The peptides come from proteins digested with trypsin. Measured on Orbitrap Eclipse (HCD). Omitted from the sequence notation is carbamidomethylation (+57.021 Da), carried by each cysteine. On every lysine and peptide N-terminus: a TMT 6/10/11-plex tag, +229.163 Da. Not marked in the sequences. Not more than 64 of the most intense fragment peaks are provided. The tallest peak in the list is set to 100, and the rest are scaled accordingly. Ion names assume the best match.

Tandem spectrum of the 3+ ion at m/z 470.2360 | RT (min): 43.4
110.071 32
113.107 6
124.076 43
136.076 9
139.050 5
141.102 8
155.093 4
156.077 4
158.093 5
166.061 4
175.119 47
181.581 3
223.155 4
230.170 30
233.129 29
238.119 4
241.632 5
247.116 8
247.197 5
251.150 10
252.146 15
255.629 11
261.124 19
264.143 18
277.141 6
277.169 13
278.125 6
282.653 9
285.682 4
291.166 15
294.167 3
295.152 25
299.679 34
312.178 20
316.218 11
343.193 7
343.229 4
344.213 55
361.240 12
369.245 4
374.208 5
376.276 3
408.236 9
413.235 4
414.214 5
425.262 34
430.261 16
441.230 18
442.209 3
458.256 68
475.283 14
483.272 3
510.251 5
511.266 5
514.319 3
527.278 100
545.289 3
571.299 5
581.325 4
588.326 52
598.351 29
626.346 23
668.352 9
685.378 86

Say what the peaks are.
  175.119 y_1 +R
  312.178 y_2 +H
  425.262 y_3 +I
  588.326 y_4 +Y
  685.378 y_5 +P
  343.193 y_5++
  344.213 b_1 +N
  458.256 b_2 +N
  158.093 y_1-NH3
  294.167 y_2-H2O
  295.152 y_2-NH3
  408.236 y_3-NH3
  571.299 y_4-NH3
  668.352 y_5-NH3
  441.230 b_2-NH3
  527.278 b_3-H3PO4
  626.346 b_4-H3PO4
  316.218 a_1
  430.261 a_2
  223.155 int(IH-CO)
  233.129 int(PY-CO)
  251.150 int(IH)
  261.124 int(PY)
  374.208 int(PYI)
  414.214 int(YIH)
  511.266 int(PYIH)
  110.071 imm H
  136.076 imm Y
  230.170 intact tag

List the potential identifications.
- NNS[+79.9663]VPYIHR (99%)